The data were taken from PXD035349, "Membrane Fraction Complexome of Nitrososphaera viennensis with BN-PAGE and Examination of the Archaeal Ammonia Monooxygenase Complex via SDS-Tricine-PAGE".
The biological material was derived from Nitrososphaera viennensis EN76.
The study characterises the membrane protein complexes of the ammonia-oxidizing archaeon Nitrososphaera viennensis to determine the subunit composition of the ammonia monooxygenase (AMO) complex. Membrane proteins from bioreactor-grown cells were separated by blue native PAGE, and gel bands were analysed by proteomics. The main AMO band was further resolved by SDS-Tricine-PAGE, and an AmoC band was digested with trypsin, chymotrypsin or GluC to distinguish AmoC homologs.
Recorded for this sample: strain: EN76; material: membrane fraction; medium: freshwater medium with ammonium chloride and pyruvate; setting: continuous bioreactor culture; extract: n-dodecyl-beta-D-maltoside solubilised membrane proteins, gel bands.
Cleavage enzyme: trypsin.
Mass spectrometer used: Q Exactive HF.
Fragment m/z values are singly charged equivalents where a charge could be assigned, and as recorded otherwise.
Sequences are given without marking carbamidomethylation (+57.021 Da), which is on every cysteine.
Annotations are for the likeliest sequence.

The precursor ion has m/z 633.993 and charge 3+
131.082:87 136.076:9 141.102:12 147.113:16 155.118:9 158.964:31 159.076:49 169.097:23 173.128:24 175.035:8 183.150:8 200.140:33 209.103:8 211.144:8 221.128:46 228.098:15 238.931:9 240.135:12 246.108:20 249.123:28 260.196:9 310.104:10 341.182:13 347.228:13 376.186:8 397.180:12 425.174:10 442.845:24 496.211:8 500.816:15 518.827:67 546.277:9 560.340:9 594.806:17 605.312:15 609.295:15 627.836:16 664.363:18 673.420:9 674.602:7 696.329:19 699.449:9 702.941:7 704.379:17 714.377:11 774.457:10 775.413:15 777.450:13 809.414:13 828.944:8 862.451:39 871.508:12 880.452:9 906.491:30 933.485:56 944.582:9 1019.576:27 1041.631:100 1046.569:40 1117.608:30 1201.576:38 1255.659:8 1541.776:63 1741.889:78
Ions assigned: 147.113 -> y1 | 260.196 -> y2 | 347.228 -> y3 | 605.312 -> y5 | 704.379 -> y6 | 775.413 -> y7 | 862.451 -> y8 | 933.485 -> y9 | 1046.569 -> y10 | 1117.608 -> y11 | 627.836 -> y12^2 | 1541.776 -> y15 | 1741.889 -> y17 | 159.076 -> b2 | 246.108 -> b3 | 228.098 -> b3-H2O | 341.182 -> b4-H2O | 131.082 -> a2 | 209.103 -> internal-AH | 425.174 -> internal-SEAH
First choice: SASLSEAHAIASAVEESIK [confident]
Modified residues: none | Molecular formula: C80H134N22O31 | Matched intensity: 43%